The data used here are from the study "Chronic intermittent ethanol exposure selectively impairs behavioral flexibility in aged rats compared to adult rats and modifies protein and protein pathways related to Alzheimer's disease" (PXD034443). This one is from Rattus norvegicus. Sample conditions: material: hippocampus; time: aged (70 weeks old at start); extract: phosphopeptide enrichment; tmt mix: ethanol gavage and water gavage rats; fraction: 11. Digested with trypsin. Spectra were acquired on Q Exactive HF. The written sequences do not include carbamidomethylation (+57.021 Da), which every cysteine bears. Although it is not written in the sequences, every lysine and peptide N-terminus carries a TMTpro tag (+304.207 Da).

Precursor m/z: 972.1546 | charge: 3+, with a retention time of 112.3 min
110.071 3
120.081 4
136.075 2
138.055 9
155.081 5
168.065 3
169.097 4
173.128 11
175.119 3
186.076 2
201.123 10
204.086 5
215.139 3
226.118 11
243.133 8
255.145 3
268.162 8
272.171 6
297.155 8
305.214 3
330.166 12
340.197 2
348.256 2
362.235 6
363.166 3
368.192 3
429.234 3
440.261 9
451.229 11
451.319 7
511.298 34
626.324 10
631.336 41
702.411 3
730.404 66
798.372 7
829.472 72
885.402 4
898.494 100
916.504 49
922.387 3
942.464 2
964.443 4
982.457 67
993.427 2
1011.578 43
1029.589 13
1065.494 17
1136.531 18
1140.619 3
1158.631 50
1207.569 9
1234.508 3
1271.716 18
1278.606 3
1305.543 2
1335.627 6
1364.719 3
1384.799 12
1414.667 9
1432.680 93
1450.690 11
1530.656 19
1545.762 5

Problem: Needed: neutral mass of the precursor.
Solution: The expression (m/z − 1.00728) × 3 evaluates to 2913.442 Da.

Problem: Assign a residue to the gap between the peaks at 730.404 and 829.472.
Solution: They sit 99.068 apart, and that matches valine (V) (residue mass 99.068).

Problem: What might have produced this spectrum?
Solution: GPGDVVSIEILPGAAAT(ph)PSGDDAPAPR, 99%

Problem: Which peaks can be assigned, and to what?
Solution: 175.119 y1+, 272.171 y2+, 440.261 y4+, 511.298 y5+, 626.324 y6+, 798.372 y8+, 885.402 y9+, 982.457 y10+, 1234.508 y12+, 1305.543 y13+, 1530.656 y16+, 362.235 b1+, 631.336 b4+, 730.404 b5+, 829.472 b6+, 916.504 b7+, 1029.589 b8+, 1158.631 b9+, 1271.716 b10+, 1384.799 b11+, 255.145 y2-NH3+, 964.443 y10-H2O+, 1065.494 y11-H3PO4+, 1136.531 y12-H3PO4+, 1207.569 y13-H3PO4+, 1278.606 y14-H3PO4+, 1335.627 y15-H3PO4+, 1432.680 y16-H3PO4+, 1545.762 y17-H3PO4+, 898.494 b7-H2O+, 1011.578 b8-H2O+, 1140.619 b9-H2O+, 702.411 a5+, 155.081 internal PG, 169.097 internal AP, 173.128 internal SI-CO, 201.123 internal SI, 215.139 internal IE-CO, 226.118 internal PGA, 243.133 internal IE, 297.155 internal PGAA, 330.166 internal SIE, 368.192 internal PGAAA, 429.234 internal VSIE, 305.214 intact tag

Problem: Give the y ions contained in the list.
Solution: y1, y2, y4, y5, y6, y8, y9, y10, y12, y13 and y16.

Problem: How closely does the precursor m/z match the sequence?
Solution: The computed m/z is 972.1555; the error is therefore -0.9 ppm.

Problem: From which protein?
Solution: Formin-like 1 (Fmnl1, A0A8I5ZYX6), residues 499 to 525.

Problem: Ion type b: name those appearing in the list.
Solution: b1, b4, b5, b6, b7, b8, b9, b10 and b11.